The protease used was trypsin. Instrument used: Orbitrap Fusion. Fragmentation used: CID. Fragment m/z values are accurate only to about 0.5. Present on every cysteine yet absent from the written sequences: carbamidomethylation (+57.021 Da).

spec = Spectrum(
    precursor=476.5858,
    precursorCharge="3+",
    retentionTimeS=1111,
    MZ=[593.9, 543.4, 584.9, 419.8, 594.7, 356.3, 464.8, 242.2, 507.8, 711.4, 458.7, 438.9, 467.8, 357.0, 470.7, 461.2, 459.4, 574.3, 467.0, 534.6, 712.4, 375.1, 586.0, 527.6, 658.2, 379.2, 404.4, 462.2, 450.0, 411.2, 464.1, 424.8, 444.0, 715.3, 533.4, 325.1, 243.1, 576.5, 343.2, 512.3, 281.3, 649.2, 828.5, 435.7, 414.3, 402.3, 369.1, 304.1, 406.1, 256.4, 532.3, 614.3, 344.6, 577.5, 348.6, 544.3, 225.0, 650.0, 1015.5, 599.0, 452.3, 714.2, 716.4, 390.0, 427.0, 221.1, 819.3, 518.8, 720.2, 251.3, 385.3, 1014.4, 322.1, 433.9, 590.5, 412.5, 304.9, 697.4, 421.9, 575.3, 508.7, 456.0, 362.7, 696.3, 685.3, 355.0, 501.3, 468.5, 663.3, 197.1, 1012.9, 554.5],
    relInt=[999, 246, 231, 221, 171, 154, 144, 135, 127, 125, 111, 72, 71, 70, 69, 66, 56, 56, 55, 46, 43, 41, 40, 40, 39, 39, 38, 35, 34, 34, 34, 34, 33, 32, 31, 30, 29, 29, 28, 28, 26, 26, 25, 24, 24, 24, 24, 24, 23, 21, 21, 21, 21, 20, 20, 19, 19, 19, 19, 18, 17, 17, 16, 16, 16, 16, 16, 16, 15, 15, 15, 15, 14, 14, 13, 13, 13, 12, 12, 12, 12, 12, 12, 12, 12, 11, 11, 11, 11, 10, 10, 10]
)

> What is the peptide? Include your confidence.
LKTASVDSNHAER - 0.99

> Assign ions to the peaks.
{"b_2": 242.2, "y_2": 304.1, "b_3": 343.2, "y_3": 375.1, "b_4": 414.3, "b_9²⁺": 458.7, "y_9²⁺": 507.8, "y_4": 512.3, "y_10²⁺": 543.4, "y_11-H2O²⁺": 584.9, "y_11²⁺": 593.9, "b_7": 715.3, "b_7+i": 716.4, "y_7": 828.5}

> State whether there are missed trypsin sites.
The missed-cleavage count is 1, with no cut after K2.